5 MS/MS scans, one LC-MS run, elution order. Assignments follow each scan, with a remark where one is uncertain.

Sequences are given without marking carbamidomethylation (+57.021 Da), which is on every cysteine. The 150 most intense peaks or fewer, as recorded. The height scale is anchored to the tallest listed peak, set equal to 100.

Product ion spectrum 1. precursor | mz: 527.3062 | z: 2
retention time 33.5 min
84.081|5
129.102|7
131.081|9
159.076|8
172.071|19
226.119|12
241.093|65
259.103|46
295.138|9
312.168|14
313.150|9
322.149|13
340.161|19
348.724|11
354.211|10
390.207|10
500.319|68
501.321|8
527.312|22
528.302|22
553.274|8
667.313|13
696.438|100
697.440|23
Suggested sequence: GNSVPVPQKK (high, 90%)
Error: +0.0 ppm; Backbone bonds with an ion: 4 of 9; Protein's organism: Pseudomonas putida
Labelled peaks:
- 84.081: imm K-NH3
- 129.102: y1-H2O+
- 172.071: b2+
- 226.119: internal-PQ
- 241.093: b3-H2O+
- 259.103: b3+
- 340.161: b4-H2O+
- 348.724: y6++
- 354.211: internal-PQK
- 500.319: y4+
- 501.321: y4+ isotope
- 696.438: y6+
- 697.440: y6+ isotope

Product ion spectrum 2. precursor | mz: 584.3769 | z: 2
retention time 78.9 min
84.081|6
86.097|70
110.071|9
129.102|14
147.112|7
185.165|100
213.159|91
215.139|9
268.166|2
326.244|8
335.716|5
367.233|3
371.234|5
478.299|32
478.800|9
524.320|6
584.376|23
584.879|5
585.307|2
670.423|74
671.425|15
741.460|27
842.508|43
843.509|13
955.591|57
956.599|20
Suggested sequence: VILTAPGKGALK (high, 90%)
Error: +0.5 ppm; Backbone bonds with an ion: 5 of 11; Protein's organism: Pseudomonas putida
Labelled peaks:
- 84.081: imm K-NH3
- 86.097: imm L/I
- 129.102: y1-H2O+
- 147.112: y1+
- 185.165: a2+
- 213.159: b2+
- 215.139: internal-LT
- 326.244: b3+
- 335.716: y7++
- 371.234: y8++
- 478.299: y10++
- 478.800: y10++ isotope
- 524.320: internal-PGKGAL
- 584.376: precursor++
- 584.879: precursor++ isotope
- 670.423: y7+
- 671.425: y7+ isotope
- 741.460: y8+
- 842.508: y9+
- 843.509: y9+ isotope
- 955.591: y10+
- 956.599: y10+ isotope

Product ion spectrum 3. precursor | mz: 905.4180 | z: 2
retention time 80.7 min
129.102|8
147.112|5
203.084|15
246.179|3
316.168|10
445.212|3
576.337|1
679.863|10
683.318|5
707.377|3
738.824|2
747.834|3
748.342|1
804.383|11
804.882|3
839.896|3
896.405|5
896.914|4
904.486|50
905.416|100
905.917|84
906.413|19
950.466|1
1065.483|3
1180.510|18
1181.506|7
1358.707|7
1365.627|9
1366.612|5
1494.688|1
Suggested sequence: MALEGKDDNEMGTTAVK (very high, 99%)
Error: -3.9 ppm; Backbone bonds with an ion: 11 of 16
Labelled peaks:
- 129.102: y1-H2O+
- 147.112: y1+
- 203.084: b2+
- 246.179: y2+
- 316.168: b3+
- 445.212: b4+
- 576.337: y6+
- 683.318: y13++
- 707.377: y7+
- 738.824: y14-H2O++
- 747.834: y14++
- 748.342: y14++ isotope
- 804.383: y15++
- 804.882: y15++ isotope
- 839.896: y16++
- 896.405: precursor-H2O++
- 896.914: precursor-H2O++ isotope
- 905.416: precursor++
- 905.917: precursor++ isotope
- 906.413: precursor++ 2nd isotope
- 950.466: y9+
- 1065.483: y10+
- 1180.510: y11+
- 1181.506: y11+ isotope
- 1365.627: y13+
- 1494.688: y14+

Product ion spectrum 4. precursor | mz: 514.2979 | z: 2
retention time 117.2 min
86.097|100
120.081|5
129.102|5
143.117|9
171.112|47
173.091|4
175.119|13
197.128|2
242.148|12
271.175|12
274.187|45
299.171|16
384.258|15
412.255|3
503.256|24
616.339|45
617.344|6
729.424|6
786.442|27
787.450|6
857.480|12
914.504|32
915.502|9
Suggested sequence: LGAGLINDVR (very high, 99%)
Error: -0.9 ppm; Backbone bonds with an ion: 8 of 9; Protein's organism: Pseudomonas putida
Labelled peaks:
- 86.097: imm L/I
- 143.117: a2+
- 171.112: b2+
- 175.119: y1+
- 242.148: b3+
- 271.175: a4+
- 274.187: y2+
- 299.171: b4+
- 384.258: a5+
- 412.255: b5+
- 503.256: y4+
- 616.339: y5+
- 617.344: y5+ isotope
- 729.424: y6+
- 786.442: y7+
- 787.450: y7+ isotope
- 857.480: y8+
- 914.504: y9+
- 915.502: y9+ isotope

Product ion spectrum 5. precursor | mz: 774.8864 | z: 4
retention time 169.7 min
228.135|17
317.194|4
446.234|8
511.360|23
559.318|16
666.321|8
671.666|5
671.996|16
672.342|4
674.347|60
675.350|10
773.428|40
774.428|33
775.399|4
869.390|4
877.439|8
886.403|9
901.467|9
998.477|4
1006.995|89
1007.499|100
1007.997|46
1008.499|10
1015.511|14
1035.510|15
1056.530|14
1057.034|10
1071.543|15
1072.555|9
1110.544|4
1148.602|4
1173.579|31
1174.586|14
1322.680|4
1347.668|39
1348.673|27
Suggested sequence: NAGADACLLVVPYYNKPTQEGLYQHFK (low, 60%)
Labelled peaks:
- 666.321: internal-PYYNK
- 671.666: y16+++
- 886.403: b9+
- 998.477: y16-NH3++
- 1006.995: y16++
- 1007.499: y16++ isotope
- 1007.997: y16++ 2nd isotope
- 1008.499: y16++ 3rd isotope
- 1056.530: y17++
- 1057.034: y17++ isotope
- 1347.668: y11+
- 1348.673: y11+ isotope

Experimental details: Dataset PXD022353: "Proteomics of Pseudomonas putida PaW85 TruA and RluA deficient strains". The biological material was derived from Pseudomonas putida KT2440. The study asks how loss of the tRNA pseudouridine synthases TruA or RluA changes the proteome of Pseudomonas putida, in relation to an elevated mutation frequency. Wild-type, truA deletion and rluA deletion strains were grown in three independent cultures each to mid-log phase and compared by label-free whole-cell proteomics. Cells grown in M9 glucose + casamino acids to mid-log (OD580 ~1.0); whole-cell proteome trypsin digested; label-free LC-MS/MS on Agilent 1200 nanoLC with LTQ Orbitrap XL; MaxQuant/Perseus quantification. Cleavage enzyme: trypsin. Spectrometer: LTQ Orbitrap XL.